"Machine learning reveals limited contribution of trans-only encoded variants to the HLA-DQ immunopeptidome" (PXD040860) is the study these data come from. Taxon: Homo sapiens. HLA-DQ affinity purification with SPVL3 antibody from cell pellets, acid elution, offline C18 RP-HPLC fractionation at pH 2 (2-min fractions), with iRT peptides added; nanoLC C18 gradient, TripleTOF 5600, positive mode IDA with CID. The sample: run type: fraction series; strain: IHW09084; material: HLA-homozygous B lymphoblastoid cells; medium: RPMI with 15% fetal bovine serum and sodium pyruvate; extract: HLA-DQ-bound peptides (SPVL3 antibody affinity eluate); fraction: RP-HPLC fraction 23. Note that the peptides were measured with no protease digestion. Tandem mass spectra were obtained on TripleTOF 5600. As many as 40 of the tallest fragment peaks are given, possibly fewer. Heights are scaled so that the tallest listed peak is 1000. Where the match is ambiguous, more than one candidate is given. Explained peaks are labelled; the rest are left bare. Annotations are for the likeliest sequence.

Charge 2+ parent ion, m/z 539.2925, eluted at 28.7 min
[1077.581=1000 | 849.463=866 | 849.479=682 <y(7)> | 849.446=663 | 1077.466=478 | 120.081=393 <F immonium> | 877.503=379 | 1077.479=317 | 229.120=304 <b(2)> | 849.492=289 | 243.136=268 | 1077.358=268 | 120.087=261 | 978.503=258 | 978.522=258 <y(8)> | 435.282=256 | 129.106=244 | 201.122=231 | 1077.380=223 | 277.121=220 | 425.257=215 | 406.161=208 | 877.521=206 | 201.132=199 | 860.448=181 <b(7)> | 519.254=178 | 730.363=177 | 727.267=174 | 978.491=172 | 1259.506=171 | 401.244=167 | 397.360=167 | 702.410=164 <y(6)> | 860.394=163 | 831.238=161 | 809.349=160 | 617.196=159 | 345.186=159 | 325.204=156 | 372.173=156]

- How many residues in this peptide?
  Residue count: 9.

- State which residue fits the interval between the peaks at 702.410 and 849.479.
  The gap is 147.069, which matches phenylalanine (F), residue mass 147.068.

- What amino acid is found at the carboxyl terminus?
  A, that is, alanine.

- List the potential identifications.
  {"VEFEELLKA": "almost certain"}